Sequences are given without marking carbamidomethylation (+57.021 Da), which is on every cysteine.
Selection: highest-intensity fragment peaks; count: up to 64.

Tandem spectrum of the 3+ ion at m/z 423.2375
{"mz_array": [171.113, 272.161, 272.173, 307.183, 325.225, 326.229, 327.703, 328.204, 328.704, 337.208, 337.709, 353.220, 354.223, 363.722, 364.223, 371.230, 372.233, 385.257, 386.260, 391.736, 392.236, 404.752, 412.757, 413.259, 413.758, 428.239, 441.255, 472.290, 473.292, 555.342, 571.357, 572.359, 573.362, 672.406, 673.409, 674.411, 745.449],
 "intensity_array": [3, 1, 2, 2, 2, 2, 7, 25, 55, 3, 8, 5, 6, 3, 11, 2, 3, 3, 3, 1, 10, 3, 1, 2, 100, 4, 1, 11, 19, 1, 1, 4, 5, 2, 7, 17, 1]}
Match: EGLLSHVQTVGK
Estimated confidence: possible, 60%
Close rivals: anything else - possible, 40%
Precursor neutral mass: 1266.691 Da
Fragment ions: y8++ (428.24), y6-H2O++ (307.18), a3 (272.16)

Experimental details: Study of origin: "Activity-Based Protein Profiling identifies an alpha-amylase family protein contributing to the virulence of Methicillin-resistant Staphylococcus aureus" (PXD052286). Species: Staphylococcus aureus. Sample details: strain: USA300 JE2; material: cells; medium: tryptic soy agar with 100 mM MgCl2; time: 24 h growth; extract: streptavidin enrichment of probe-labelled proteins. For digestion, trypsin was used. The fragmentation method was CID, and the measurements were made on LTQ Orbitrap.